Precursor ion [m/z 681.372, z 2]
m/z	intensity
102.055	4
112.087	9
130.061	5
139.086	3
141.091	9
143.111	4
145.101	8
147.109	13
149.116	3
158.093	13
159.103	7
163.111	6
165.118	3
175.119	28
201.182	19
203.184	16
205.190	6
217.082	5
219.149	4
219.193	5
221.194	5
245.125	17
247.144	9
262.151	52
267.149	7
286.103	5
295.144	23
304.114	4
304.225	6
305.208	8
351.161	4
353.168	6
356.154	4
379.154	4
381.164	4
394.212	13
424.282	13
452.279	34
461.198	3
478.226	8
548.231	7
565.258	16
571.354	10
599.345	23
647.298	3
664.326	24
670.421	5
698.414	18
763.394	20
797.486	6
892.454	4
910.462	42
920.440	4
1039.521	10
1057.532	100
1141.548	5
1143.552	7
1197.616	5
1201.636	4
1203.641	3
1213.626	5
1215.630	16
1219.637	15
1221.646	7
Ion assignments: y1 = 175.119, y2 = 262.151, y4 = 478.226, y5 = 565.258, y6 = 664.326, y7 = 763.394, y8 = 910.462, b1 = 452.279, b2 = 599.345, b3 = 698.414, b4 = 797.486, y1-NH3 = 158.093, y2-NH3 = 245.125, y4-NH3 = 461.198, y5-NH3 = 548.231, y6-NH3 = 647.298, y8-H2O = 892.454, a1 = 424.282, a2 = 571.354, a3 = 670.421, SE internal = 217.082, FV-CO internal = 219.149, FV internal = 247.144, SSE-H2O internal = 286.103, SSE internal = 304.114, E immonium = 102.055, R-NH3 immonium = 112.087
Call: [iTRAQ8plex]-FFVVSSESR
Confidence: very strong
Calculated monoisotopic mass: 1360.7294 Da | Bonds covered: 7 of 8 | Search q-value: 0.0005 | Precursor neutral mass: 1360.729 Da | Order not fixed by the main ion series: S6-E7

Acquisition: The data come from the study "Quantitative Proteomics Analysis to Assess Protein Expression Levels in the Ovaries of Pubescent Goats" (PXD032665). Biological source: Capra hircus. Conditions of this sample: strain: Anhui white goat; material: ovary; itraq mix: prepubertal and pubertal ovaries. The protease used was trypsin. The experiment used Q Exactive HF as its mass spectrometer.